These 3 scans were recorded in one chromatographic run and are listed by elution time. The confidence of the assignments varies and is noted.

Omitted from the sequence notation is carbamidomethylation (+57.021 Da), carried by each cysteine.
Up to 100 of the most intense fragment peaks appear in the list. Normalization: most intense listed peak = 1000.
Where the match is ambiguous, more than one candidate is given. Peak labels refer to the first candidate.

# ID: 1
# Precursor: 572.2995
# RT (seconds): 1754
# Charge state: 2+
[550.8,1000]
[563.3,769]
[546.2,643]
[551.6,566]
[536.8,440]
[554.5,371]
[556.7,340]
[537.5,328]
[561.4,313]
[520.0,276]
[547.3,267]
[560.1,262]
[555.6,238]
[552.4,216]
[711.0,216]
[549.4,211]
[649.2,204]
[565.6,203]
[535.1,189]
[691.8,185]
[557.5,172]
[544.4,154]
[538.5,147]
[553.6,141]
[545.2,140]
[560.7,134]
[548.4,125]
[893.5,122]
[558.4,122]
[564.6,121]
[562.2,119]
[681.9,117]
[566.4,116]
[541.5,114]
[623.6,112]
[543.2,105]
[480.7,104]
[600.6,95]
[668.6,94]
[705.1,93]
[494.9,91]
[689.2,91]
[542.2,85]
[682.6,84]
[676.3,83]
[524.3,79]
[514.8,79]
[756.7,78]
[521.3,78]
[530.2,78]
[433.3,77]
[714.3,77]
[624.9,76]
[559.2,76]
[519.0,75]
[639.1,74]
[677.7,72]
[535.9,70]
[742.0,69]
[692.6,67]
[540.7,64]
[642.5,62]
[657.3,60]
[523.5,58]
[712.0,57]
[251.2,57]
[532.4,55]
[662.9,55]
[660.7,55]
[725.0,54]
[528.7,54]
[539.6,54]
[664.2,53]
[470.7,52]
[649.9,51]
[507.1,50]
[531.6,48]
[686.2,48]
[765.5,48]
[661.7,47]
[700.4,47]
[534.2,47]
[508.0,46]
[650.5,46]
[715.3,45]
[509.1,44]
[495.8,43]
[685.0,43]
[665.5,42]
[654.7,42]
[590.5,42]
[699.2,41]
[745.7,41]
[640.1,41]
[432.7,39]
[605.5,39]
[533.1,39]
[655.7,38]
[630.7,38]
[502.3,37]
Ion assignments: precursor-H2O++ = 563.3 | y5 = 546.2 | y5 isotope = 547.3 | y8 = 893.5 | b2 = 251.2 | b7-H2O = 765.5
Ranking: {"HLFSLNAGER": 0.85, "none of these": 0.15}

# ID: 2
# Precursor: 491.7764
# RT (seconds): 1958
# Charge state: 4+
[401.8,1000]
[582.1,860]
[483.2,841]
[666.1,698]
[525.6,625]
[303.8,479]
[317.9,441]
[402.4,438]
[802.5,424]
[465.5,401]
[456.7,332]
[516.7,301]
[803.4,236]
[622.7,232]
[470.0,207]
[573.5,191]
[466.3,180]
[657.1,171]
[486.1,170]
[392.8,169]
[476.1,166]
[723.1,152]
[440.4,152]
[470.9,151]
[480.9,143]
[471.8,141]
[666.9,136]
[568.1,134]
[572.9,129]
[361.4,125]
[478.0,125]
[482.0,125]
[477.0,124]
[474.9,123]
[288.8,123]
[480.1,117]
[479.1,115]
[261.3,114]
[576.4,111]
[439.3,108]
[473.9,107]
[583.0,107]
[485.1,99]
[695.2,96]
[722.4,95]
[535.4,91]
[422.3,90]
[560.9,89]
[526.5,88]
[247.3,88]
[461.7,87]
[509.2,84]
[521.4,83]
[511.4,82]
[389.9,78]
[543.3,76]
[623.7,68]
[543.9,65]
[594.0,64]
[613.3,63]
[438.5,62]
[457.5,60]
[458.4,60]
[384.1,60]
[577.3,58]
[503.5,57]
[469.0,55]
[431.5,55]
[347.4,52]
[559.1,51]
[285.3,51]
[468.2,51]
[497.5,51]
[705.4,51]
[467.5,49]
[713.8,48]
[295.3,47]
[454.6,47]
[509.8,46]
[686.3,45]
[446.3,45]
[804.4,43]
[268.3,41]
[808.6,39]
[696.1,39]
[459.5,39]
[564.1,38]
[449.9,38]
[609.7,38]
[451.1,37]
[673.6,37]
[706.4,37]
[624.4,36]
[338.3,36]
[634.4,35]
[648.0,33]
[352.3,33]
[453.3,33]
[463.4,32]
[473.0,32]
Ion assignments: y6++ = 401.8 | b11++ = 582.1 | y12++ = 666.1 | b10++ = 525.6 | b5++ = 317.9 | y6 = 802.5 | y6 isotope = 803.4 | y11++ = 622.7 | b8++ = 440.4 | b6++ = 361.4 | b4++ = 261.3 | y4 = 576.4 | y3 = 439.3 | b13++ = 695.2 | y13++ = 722.4 | b3 = 422.3 | b4 = 521.4 | b2 = 285.3 | y5 = 705.4 | y2 = 338.3 | b5 = 634.4
Ranking: {"RKHVLSGTLGIPEHTYR": 0.99}

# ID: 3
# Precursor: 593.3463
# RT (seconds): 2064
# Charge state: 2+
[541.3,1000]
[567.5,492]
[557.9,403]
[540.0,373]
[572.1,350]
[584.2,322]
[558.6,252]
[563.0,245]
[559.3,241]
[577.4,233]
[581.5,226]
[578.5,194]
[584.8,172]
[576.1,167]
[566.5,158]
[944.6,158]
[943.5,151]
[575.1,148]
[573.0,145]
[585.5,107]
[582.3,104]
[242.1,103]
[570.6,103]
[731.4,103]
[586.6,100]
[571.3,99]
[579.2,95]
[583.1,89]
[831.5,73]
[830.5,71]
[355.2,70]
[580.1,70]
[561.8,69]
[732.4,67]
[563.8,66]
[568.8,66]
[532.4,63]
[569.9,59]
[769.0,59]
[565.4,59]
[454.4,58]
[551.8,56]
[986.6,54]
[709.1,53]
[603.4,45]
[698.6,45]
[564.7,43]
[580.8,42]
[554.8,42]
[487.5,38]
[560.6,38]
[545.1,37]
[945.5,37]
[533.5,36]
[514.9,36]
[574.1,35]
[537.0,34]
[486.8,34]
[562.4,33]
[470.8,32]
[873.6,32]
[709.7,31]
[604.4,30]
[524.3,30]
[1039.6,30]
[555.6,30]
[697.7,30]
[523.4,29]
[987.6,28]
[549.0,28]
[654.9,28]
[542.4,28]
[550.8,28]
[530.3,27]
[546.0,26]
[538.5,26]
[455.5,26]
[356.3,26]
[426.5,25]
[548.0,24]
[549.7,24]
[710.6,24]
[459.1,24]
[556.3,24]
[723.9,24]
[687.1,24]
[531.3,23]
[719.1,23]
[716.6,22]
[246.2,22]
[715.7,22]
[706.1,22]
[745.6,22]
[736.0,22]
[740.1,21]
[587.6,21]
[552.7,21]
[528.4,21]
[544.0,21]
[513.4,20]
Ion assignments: precursor-H2O++ = 584.2 | y9 = 944.6 | b2 = 242.1 | y8 = 831.5 | b3 = 355.2 | b4 = 454.4 | y9 isotope = 945.5
Ranking: {"QLLVAKEGAEK": 0.55, "IKLDNNIDLK": 0.10, "QLLVKAEGAEK": 0.05, "none of these": 0.30}

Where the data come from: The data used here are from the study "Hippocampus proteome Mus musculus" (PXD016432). This sample is of Mus musculus origin. The peptides result from digestion with trypsin. Instrument and fragmentation method: Orbitrap Fusion ETD, CID. The fragment scans are low resolution (about ±0.5 m/z).